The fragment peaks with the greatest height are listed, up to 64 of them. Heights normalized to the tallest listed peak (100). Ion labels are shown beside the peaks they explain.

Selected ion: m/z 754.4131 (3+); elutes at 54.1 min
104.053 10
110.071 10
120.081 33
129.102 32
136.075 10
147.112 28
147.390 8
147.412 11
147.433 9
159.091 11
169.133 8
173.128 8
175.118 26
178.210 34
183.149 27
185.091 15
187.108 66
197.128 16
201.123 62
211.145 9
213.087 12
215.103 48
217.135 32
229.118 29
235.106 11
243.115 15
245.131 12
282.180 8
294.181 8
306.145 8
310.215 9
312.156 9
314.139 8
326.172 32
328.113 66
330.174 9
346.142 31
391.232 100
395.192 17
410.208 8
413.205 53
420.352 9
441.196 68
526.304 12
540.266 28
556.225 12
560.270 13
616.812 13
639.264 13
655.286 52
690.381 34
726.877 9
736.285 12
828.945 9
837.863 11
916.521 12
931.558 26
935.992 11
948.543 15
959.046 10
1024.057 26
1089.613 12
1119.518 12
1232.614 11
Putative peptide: no peptide assigned
Measured neutral mass: 2260.217 Da

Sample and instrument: Sample conditions: run type: standard; material: synthetic tryptic peptide pool. Acquisition details: instrument Orbitrap Fusion ETD, fragmentation HCD. Material: synthetic peptides.